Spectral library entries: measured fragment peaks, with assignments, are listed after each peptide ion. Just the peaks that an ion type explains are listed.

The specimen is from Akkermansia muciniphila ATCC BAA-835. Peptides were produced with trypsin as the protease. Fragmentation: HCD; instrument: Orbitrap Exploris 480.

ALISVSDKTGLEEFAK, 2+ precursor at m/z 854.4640
[120.081, 0.17] <imm. F>; [129.102, 0.54] <y1-H2O>; [130.086, 0.11] <y1-NH3>; [147.113, 0.25] <y1>;
[157.133, 0.34] <a2>; [185.129, 0.54] <b2>; [201.123, 0.11] <y2-NH3>; [218.150, 0.24] <y2>;
[298.213, 0.22] <b3>; [365.219, 0.21] <y3>; [367.234, 0.37] <b4-H2O>; [385.244, 0.27] <b4>;
[466.303, 0.18] <b5-H2O>; [494.261, 0.16] <y4>; [612.810, 0.15] <y11++>; [623.303, 0.12] <y5>;
[662.345, 0.18] <y12++>; [705.859, 0.56] <y13++>; [753.398, 0.07] <y14-H2O++>; [762.401, 0.65] <y14++>;
[793.410, 0.26] <y7>; [818.945, 0.13] <y15++>; [845.457, 0.21] <p-H2O++>; [845.941, 0.32] <p-NH3++>;
[894.457, 0.38] <y8>; [915.513, 0.10] <b9>; [1022.553, 0.30] <y9>; [1137.578, 0.29] <y10>;
[1206.593, 0.07] <y11-H2O>; [1214.656, 0.07] <b12>; [1224.611, 1.00] <y11>; [1323.678, 0.26] <y12>;
[1343.702, 0.12] <b13>; [1392.706, 0.06] <y13-H2O>; [1410.713, 0.63] <y13>; [1523.794, 0.11] <y14>
Match probability: 99%